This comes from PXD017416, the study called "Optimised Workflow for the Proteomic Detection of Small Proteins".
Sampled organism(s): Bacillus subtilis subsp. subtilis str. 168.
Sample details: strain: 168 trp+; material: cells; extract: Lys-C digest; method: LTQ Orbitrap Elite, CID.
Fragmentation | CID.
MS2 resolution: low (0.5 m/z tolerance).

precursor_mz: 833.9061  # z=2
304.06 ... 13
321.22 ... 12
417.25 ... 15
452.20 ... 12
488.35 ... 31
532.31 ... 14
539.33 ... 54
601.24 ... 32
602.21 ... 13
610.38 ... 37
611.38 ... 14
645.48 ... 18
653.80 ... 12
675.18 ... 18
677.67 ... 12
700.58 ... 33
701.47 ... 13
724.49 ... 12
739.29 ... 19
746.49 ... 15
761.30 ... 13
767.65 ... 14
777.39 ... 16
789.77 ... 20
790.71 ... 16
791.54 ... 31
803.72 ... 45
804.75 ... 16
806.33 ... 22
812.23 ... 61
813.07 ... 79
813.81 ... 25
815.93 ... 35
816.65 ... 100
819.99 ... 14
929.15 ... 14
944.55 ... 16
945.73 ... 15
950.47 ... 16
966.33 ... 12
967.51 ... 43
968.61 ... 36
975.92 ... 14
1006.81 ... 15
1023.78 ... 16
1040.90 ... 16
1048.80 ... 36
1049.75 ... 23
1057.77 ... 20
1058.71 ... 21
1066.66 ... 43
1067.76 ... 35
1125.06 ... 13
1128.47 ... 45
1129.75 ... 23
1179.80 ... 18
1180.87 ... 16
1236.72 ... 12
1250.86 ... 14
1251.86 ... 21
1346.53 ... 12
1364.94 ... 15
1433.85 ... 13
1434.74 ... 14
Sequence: (+57.02)-DMLALVDELASMSSK
How sure: likely
Runners-up: none
Matched peaks:
321.22	y3
452.20	y4
539.33	y5
610.38	y6
967.51	y9
1066.66	y10
1179.80	y11
1250.86	y12
304.06	b2
417.25	b3
488.35	b4
601.24	b5
700.58	b6
944.55	b8
1057.77	b9
1128.47	b10
1346.53	b12
1433.85	b13
950.47	y9-NH3
602.21	b5 isotope
611.38	y6 isotope
701.47	b6 isotope
1067.76	y10 isotope
1180.87	y11 isotope
1434.74	b13 isotope